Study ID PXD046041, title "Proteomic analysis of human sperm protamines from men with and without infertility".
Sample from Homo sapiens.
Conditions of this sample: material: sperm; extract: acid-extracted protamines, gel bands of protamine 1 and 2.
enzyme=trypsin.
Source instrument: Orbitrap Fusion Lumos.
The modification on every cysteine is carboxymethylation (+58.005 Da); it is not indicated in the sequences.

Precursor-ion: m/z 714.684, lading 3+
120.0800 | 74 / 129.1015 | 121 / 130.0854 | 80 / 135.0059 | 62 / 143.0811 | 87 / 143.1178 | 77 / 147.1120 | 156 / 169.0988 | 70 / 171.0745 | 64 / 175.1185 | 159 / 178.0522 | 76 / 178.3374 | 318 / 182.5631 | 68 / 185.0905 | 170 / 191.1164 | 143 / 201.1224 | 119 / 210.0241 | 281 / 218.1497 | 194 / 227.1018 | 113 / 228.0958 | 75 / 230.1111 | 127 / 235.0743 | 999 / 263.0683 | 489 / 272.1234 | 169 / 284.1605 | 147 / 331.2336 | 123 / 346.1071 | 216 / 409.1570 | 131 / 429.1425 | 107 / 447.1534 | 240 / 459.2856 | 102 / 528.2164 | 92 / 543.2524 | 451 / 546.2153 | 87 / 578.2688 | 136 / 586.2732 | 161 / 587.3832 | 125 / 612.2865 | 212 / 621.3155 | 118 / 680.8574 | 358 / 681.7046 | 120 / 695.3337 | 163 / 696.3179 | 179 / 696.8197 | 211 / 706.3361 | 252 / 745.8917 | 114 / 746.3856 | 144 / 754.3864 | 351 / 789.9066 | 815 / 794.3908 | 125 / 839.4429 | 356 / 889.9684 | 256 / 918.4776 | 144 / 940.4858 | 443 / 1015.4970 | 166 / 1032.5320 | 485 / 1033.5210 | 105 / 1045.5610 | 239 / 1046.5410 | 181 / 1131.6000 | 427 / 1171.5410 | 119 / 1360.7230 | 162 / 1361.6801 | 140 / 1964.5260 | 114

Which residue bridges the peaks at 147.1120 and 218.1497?
It works out to 71.0377, which fits alanine (A) (residue mass 71.0371).

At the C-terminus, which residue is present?
The residue is lysine (K).

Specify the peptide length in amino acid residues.
Its length is 20 residues.

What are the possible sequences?
TCTTVAFTQVNSEDKGALAK (0.99)

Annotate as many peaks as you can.
imm. F (120.0800); y1-H2O (129.1015); y1-NH3 (130.0854); y1 (147.1120); y2-NH3 (201.1224); y2 (218.1497); int. TQ (230.1111); a2 (235.0743); b2 (263.0683); y3 (331.2336); b3-H2O (346.1071); b4-H2O (447.1534); y5 (459.2856); b5-H2O (546.2153); y6 (587.3832); y12-H2O(2+) (621.3155); y13(2+) (680.8574); y14(2+) (754.3864); y15(2+) (789.9066); y16(2+) (839.4429); y17(2+) (889.9684); y9 (918.4776); y18(2+) (940.4858); y10-NH3 (1015.4970); y10 (1032.5320); y11 (1131.6000); y13 (1360.7230)